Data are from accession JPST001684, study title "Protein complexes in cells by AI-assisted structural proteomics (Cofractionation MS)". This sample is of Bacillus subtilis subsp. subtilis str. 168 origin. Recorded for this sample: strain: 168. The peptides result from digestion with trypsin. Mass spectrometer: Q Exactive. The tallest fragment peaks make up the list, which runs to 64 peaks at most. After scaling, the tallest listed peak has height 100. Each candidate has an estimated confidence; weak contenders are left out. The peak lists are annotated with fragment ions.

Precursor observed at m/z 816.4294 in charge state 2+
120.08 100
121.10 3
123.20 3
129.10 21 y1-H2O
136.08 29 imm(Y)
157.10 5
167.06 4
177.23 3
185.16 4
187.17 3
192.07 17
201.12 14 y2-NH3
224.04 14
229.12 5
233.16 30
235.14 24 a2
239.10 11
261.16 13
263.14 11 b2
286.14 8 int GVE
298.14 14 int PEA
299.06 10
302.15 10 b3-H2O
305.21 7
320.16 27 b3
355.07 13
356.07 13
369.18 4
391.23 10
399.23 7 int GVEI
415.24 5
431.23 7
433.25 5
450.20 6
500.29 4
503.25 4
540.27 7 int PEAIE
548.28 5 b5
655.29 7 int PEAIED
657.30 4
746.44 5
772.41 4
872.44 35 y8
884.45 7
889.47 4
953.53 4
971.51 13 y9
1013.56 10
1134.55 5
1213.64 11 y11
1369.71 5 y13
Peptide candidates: {"VYGVEIVPEAIEDAK": "probable, 90%"}
Modified residues: none; Molecular formula: C74H118N16O25; Monoisotopic mass: 1630.8454 Da; Mass error: -0.7 ppm; Explained intensity: 42%; Protein match: 23S rRNA (uracil-C(5))-methyltransferase RlmCD (rlmCD, O31503); Taxon: Bacillus subtilis; Observed mass: 1630.844 Da; Residues whose order the peaks leave open: V1-Y2, P8-K15